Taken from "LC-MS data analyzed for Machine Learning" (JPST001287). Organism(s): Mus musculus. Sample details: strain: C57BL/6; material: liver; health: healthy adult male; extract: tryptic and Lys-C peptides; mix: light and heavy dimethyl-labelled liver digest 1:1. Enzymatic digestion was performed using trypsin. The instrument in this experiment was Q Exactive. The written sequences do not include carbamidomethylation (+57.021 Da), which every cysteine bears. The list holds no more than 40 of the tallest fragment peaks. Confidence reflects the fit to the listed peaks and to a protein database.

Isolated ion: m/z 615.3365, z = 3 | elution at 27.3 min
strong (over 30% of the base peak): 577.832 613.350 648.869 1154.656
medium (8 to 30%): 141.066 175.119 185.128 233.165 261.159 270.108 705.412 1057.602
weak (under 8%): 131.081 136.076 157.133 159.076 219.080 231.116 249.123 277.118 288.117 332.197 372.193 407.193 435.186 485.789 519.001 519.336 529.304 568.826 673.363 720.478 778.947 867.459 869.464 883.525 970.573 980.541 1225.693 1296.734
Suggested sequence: GTEFLAAPSSYYK[+28.0313]LLR
Match probability: 0.85
Competing matches: something else (0.15)
PTMs: dimethylation on K13
Cleavages seen: 10 of 15
Taxon: Mus musculus
Neutral mass: 1842.988 Da
Annotated peaks: 131.081 [a_2] | 136.076 [immonium Y] | 141.066 [b_2-H2O] | 157.133 [internal LA-CO] | 159.076 [b_2] | 175.119 [y_1] | 185.128 [internal LA] | 233.165 [internal FL-CO] | 249.123 [internal EF-CO] | 261.159 [internal FL] | 270.108 [b_3-H2O] | 277.118 [internal EF] | 288.117 [b_3] | 332.197 [internal FLA] | 407.193 [a_4] | 435.186 [b_4] | 485.789 [y_7^2] | 529.304 [y_8^2] | 568.826 [y_9-H2O^2] | 577.832 [y_9^2] | 613.350 [y_10^2] | 648.869 [y_11^2] | 705.412 [y_12^2] | 720.478 [y_5] | 778.947 [y_13^2] | 970.573 [y_7] | 1057.602 [y_8] | 1154.656 [y_9] | 1225.693 [y_10] | 1296.734 [y_11]